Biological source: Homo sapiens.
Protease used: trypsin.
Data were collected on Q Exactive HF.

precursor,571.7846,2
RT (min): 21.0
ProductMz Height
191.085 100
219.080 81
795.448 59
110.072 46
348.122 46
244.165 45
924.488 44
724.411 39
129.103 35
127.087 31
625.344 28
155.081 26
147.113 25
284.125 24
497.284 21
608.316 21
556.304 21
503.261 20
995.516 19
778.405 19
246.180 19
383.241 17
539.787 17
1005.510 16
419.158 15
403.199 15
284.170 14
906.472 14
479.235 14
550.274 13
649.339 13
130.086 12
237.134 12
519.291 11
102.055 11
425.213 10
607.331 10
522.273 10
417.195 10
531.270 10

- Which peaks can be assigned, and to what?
  m/z 147.113: y1
m/z 246.180: y2
m/z 383.241: y3
m/z 497.284: y4
m/z 625.344: y5
m/z 724.411: y6
m/z 795.448: y7
m/z 924.488: y8
m/z 995.516: y9
m/z 219.080: b2
m/z 348.122: b3
m/z 419.158: b4
m/z 129.103: y1-18
m/z 130.086: y1-17
m/z 608.316: y5-17
m/z 906.472: y8-18
m/z 155.081: b2-64
m/z 284.125: b3-64
m/z 191.085: a2
m/z 539.787: precursor-64^2
m/z 237.134: int HV
m/z 479.235: int VQNH
m/z 102.055: imm. E
m/z 110.072: imm. H

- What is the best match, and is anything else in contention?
  1) M(ox)AEAVQNHVK 99%

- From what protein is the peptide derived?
  Thioredoxin reductase 2, mitochondrial (TXNRD2, Q9NNW7), residues 128 to 137.

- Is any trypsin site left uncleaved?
  No missed cleavages.

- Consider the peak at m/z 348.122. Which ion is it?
  The signal at m/z 348.122 corresponds to b3, namely the first 3 residues (MAE), charge 1+.